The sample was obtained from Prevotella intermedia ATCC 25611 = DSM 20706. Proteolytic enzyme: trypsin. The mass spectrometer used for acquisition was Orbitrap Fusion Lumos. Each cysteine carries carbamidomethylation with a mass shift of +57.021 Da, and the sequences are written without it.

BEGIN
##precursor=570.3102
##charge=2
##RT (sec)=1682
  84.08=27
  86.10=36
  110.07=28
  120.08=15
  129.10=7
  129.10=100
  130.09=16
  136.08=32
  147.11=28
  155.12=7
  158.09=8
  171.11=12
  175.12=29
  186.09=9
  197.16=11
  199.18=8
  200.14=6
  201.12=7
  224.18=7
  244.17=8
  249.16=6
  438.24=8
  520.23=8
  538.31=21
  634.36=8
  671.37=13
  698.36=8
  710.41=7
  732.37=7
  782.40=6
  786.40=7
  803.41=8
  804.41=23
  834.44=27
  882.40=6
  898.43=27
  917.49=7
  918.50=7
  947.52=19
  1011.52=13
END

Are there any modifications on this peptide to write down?
Yes, as follows: oxidation on M6.

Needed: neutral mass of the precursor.
In daltons, 1138.606, from (m/z − 1.00728) × 2.

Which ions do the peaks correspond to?
  147.11 y1
  438.24 y4
  698.36 y6
  898.43 y8
  1011.52 y9
  129.10 y1-18
  130.09 y1-17
  634.36 y6-64
  834.44 y8-64
  947.52 y9-64
  224.18 b2-18
  538.31 prec-64^2
  84.08 Imm-K-17
  86.10 Imm-L/I
  120.08 Imm-F

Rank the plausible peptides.
KLAEIM(+15.99)FGSK, probability 0.99

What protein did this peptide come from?
ATP-dependent Clp protease ATP-binding subunit (CTI16_09790, A0A3R8G7R2), residues 585 to 594 (not unique: other genes encoding it, 10).

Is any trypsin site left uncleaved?
Number missed: 1, directly after K1.

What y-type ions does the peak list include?
y1, y4, y6, y8 and y9.

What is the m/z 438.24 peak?
The annotation at m/z 438.24 is y4, which stands for the last 4 residues (FGSK), charge 1+.